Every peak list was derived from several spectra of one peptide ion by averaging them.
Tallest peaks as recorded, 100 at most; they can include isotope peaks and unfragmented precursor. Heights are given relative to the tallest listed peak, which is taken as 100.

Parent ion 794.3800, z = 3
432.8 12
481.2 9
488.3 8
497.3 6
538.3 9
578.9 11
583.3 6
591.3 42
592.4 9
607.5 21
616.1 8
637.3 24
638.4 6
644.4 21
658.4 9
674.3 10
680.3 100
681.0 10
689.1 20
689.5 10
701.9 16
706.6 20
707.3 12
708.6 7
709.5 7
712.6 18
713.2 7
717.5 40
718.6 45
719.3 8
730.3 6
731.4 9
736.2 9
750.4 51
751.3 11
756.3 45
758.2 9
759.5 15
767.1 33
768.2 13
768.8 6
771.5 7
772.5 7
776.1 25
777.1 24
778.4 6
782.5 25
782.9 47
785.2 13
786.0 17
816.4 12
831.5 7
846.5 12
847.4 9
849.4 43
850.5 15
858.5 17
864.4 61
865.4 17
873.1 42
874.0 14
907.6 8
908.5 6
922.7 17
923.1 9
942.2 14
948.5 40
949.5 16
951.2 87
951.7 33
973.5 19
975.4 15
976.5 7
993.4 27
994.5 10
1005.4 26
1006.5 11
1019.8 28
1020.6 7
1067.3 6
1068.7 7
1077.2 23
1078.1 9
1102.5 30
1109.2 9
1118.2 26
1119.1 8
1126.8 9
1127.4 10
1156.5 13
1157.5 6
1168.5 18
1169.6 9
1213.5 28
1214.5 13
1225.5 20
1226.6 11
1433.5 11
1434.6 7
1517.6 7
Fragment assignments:
| m/z | ion |
|---|---|
| 591.3 | y5+ |
| 864.4 | y8+ +GTD |
| 432.8 | y8++ |
| 993.4 | y9+ +E |
| 497.3 | y9++ |
| 1156.5 | y10+ +Y |
| 578.9 | y10++ |
| 1213.5 | y11+ +G |
| 607.5 | y11++ |
| 689.1 | y12++ +Y |
| 717.5 | y13++ +G |
| 767.1 | y14++ +V |
| 816.4 | y15++ +V |
| 873.1 | y16++ +L |
| 922.7 | y17++ +V |
| 951.2 | y18++ +G |
| 1019.8 | y19++ +H |
| 1077.2 | y20++ +D |
| 718.6 | y20+++ |
| 756.3 | y21+++ +L |
| 481.2 | b4+ |
| 538.3 | b5+ +G |
| 637.3 | b6+ +V |
| 750.4 | b7+ +L |
| 849.4 | b8+ +V |
| 948.5 | b9+ +V |
| 1168.5 | b11+ +GY |
| 1517.6 | b14+ +GYE |
| 759.5 | b14++ |
| 1118.2 | b21++ |
| 975.4 | y9-H2O+ |
| 831.5 | b8-H2O+ |
| 592.4 | y5+ iso1 |
| 638.4 | b6+ iso1 |
| 751.3 | b7+ iso1 |
| 850.5 | b8+ iso1 |
| 865.4 | y8+ iso1 |
| 949.5 | b9+ iso1 |
| 994.5 | y9+ iso1 |
| 1157.5 | y10+ iso1 |
| 1169.6 | b11+ iso1 |
| 1214.5 | y11+ iso1 |
Best match: DLDHGVLVVGYGYEGTDSNKDK
Assignment confidence: 99%
Modified residues: none; Formula: C103H157N27O38; Share of listed intensity explained: 54%; Backbone bonds with an ion: 16 of 21; Source protein: Procathepsin L (Ctsl, P07154); Protein's organism: Rattus norvegicus

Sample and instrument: This sample is of Rattus norvegicus origin. Fragmentation = CID. MS2 resolution: low (0.5 m/z tolerance).